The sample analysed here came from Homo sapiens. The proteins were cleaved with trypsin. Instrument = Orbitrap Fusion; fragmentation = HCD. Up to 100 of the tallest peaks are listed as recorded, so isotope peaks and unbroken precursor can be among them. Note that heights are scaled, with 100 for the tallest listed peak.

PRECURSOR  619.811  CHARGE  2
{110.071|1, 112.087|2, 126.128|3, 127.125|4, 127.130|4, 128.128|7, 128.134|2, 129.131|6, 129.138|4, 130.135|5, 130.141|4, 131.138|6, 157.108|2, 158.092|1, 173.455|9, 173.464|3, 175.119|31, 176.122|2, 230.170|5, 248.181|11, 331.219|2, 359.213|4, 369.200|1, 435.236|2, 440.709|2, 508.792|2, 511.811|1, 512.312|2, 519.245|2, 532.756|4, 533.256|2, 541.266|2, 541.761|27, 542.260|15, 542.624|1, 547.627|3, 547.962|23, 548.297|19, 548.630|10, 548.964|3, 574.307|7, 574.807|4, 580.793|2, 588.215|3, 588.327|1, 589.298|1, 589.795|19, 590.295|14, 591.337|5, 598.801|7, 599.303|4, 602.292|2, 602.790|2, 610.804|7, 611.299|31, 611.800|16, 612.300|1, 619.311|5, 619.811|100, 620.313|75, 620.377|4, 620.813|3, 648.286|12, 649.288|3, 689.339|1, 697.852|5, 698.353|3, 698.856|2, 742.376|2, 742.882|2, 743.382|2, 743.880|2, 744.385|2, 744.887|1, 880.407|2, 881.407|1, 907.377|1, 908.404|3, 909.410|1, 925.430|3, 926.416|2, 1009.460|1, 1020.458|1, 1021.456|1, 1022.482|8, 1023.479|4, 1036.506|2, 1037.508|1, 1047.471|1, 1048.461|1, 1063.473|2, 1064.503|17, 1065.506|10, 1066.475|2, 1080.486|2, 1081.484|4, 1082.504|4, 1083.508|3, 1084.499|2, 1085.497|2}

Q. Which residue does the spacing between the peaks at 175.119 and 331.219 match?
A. The gap amounts to 156.100; the matching residue is arginine (R) at residue mass 156.101.

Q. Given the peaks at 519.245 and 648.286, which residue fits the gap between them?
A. Difference 129.041, in line with glutamate (E) (residue mass 129.043).

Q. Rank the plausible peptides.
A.
- [TMT6plex]-EC[Carbamidomethyl]EPYRR | 0.95

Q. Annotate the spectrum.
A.
- 112.09: imm. R-NH3
- 126.13: reporter ion
- 127.13: reporter ion
- 127.13: reporter ion
- 128.13: reporter ion
- 128.13: reporter ion
- 129.13: reporter ion
- 129.14: reporter ion
- 130.14: reporter ion
- 130.14: reporter ion
- 131.14: reporter ion
- 157.11: y1-H2O
- 158.09: y1-NH3
- 175.12: y1
- 176.12: y1+i
- 230.17: cleaved tag
- 331.22: y2
- 359.21: b1
- 440.71: y6²⁺
- 519.25: b2
- 532.76: b6²⁺
- 533.26: b6²⁺+i
- 574.31: y4-NH3
- 591.34: y4
- 610.80: p-H2O²⁺
- 611.30: p-NH3²⁺
- 611.80: p-NH3²⁺+i
- 612.30: p-NH3²⁺+2i
- 619.81: p²⁺
- 620.31: p²⁺+i
- 620.81: p²⁺+2i
- 648.29: b3
- 649.29: b3+i
- 880.41: y6
- 881.41: y6+i
- 908.40: b5
- 909.41: b5+i
- 1036.51: a6
- 1037.51: a6+i
- 1047.47: b6-NH3
- 1064.50: b6
- 1065.51: b6+i